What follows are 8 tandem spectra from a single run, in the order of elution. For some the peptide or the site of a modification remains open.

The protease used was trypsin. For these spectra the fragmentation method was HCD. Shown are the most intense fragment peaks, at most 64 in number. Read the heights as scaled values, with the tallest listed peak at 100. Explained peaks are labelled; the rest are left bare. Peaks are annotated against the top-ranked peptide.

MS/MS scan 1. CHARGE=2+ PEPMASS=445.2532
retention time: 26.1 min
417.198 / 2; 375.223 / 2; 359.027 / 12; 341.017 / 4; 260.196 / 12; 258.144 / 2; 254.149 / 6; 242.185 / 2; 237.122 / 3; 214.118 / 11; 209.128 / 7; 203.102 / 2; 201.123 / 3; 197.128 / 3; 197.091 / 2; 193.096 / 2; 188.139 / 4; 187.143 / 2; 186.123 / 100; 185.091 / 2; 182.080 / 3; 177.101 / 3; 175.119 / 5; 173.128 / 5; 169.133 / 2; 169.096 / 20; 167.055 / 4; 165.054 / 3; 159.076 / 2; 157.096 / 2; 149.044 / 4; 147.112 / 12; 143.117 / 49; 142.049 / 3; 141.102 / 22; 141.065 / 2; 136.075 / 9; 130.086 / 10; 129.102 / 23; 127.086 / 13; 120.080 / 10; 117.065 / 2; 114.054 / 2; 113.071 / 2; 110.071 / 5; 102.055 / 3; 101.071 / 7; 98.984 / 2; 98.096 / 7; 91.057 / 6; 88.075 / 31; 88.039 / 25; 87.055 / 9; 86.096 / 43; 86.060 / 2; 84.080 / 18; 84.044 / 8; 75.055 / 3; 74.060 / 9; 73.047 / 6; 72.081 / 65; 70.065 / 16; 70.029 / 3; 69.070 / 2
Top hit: no reliable match

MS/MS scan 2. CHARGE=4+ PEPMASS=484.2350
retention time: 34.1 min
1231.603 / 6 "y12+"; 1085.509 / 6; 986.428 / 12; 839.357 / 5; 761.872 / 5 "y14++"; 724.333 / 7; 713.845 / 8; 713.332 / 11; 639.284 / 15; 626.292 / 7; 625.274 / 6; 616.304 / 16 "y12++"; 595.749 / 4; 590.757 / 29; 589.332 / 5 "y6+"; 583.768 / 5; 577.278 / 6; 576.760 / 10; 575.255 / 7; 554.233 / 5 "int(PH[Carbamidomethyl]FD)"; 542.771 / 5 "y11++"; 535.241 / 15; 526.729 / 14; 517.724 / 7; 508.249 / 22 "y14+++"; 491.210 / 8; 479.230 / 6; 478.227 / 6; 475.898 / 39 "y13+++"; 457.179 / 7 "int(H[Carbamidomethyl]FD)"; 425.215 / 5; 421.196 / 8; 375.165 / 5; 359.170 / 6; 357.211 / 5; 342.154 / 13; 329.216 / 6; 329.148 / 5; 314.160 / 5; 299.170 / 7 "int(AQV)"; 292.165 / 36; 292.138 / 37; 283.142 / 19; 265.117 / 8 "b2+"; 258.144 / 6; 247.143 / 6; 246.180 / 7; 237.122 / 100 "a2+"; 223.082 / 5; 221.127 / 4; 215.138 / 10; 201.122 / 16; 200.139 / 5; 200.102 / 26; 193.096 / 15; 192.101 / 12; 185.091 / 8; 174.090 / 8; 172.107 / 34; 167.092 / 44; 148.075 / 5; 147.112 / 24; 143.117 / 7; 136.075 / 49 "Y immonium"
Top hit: TYFPH[Carbamidomethyl]FDVSHGSAQVKG
Confidence: 0.35

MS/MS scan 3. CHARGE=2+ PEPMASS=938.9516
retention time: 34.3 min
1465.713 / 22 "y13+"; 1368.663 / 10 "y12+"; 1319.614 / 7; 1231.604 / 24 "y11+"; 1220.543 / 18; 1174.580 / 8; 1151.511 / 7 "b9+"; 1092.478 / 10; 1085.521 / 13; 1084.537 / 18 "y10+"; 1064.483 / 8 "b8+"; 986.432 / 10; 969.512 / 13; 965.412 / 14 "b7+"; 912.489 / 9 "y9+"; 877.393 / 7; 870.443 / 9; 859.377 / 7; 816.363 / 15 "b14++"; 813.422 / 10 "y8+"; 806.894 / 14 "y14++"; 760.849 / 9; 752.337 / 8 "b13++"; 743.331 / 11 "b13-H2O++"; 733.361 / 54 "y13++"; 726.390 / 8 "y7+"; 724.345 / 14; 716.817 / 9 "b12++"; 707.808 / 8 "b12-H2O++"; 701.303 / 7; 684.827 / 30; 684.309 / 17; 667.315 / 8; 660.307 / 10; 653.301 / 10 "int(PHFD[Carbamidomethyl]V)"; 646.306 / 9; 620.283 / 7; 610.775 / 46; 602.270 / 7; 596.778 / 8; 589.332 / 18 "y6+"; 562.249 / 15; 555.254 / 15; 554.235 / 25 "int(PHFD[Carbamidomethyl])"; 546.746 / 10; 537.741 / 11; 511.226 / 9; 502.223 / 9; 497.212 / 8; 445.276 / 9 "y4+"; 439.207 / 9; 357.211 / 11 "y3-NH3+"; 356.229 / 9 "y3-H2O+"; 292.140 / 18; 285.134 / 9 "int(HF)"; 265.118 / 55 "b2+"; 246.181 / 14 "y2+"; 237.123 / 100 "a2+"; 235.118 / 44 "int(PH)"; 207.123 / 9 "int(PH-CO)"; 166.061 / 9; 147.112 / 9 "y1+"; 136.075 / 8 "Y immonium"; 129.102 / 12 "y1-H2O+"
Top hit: TYFPHFD[Carbamidomethyl]VSHGSAQVK
Confidence: 0.75

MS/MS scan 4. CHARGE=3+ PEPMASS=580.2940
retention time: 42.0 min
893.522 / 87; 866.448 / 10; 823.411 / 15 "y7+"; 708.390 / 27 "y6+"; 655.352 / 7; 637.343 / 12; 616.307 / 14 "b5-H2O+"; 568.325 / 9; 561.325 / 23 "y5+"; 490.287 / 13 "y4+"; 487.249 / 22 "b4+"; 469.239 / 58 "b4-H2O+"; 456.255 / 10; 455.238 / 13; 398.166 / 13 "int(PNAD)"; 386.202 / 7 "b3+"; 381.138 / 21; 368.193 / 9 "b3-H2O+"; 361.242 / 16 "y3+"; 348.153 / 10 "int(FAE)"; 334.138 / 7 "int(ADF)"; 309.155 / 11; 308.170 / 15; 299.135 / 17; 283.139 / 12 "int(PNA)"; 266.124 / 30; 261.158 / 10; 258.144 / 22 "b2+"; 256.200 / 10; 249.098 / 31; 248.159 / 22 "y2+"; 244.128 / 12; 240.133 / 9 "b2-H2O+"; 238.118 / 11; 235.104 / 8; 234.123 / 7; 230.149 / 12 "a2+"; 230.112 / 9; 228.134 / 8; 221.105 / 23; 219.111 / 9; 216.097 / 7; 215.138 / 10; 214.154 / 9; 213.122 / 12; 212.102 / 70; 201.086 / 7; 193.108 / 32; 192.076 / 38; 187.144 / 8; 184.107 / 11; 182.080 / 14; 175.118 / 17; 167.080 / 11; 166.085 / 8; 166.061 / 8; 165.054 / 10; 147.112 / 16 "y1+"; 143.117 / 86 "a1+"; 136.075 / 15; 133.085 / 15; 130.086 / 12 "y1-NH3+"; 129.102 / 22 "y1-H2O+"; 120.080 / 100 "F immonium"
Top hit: [Carbamidomethyl]-LSQTFPNADFAEITK
Confidence: 0.70

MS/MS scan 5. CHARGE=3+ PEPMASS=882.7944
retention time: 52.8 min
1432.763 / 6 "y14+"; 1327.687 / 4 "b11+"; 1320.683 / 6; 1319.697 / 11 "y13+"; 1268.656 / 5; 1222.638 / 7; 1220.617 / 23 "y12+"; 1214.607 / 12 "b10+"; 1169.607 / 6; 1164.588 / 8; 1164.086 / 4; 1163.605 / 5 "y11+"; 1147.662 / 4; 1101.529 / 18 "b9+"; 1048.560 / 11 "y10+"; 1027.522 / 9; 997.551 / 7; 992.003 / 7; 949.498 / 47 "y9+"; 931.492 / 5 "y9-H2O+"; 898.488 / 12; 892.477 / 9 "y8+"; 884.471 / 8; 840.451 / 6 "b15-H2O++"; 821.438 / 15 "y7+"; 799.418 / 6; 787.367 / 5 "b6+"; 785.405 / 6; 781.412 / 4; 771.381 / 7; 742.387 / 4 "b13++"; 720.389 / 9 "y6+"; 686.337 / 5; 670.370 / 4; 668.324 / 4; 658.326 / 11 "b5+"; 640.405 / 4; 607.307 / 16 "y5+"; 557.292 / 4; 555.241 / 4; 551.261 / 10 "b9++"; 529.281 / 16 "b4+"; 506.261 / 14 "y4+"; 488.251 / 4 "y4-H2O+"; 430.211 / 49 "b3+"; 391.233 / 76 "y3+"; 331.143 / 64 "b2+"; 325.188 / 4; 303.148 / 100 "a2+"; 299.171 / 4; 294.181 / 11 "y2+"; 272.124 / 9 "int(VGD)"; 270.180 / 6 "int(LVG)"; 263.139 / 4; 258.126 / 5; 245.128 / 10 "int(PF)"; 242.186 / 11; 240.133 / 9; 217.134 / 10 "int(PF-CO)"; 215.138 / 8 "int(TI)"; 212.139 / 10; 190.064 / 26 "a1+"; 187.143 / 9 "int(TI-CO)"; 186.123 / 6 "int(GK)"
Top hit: [Carbamidomethyl]-C[Carbamidomethyl]IVVEEGKEILVGDVGATITDPFK
Confidence: 0.75

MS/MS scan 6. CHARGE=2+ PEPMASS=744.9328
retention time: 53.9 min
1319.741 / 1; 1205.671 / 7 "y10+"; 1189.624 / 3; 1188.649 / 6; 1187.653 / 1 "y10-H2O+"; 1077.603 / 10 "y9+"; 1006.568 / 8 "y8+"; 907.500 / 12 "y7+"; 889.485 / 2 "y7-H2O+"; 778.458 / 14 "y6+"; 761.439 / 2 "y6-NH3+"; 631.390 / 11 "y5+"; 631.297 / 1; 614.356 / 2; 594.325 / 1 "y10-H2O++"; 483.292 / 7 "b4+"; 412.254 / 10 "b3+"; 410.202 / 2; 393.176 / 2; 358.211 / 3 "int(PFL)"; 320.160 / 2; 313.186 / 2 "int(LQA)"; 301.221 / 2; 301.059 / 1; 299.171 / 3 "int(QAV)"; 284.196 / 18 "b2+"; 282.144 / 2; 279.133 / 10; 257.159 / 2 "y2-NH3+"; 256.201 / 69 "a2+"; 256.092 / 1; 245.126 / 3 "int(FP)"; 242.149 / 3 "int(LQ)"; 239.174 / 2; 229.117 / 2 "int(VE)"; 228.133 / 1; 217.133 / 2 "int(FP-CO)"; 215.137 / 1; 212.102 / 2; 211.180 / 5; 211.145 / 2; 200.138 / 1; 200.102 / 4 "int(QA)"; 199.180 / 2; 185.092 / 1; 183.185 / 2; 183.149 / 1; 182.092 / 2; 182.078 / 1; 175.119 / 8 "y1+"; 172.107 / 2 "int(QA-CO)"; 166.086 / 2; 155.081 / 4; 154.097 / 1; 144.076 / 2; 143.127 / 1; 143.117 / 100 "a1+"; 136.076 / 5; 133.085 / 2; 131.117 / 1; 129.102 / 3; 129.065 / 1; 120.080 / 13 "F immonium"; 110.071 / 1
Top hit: [Carbamidomethyl]-ILQAVEFPFLVR
Confidence: 0.70

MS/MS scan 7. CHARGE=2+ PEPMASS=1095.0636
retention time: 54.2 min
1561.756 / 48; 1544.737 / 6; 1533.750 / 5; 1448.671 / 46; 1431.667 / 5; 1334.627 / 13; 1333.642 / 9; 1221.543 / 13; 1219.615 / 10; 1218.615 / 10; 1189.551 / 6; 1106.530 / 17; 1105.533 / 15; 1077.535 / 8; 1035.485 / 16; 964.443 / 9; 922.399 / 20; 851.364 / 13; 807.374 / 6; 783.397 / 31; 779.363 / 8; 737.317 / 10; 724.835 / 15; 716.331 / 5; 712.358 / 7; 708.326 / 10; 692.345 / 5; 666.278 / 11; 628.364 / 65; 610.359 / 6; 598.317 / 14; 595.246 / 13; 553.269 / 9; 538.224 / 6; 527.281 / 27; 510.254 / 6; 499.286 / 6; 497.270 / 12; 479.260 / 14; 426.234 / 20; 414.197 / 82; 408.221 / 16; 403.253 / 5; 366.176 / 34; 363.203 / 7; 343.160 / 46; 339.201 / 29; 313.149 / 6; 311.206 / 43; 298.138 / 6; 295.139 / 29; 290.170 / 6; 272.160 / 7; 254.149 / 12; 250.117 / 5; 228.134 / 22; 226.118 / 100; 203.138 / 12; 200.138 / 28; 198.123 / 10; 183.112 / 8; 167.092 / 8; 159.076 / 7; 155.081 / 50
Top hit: no reliable match

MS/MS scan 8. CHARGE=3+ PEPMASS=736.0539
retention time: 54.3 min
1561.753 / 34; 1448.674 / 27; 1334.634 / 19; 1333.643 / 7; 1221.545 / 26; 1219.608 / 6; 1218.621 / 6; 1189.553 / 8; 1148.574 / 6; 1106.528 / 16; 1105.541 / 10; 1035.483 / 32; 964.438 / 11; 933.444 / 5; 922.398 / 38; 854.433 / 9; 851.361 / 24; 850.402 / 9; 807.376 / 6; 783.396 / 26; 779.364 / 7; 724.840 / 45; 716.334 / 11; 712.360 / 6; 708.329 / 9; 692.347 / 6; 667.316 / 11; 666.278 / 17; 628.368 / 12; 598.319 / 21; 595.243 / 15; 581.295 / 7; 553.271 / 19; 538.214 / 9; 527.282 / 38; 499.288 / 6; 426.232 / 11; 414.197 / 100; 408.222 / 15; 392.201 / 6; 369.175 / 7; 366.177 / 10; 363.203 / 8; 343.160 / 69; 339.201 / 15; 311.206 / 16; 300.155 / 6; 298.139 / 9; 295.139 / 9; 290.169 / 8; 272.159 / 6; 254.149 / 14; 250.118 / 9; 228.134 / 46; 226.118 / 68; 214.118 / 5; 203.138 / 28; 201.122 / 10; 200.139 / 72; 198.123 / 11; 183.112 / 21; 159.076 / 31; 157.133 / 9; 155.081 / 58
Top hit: unassigned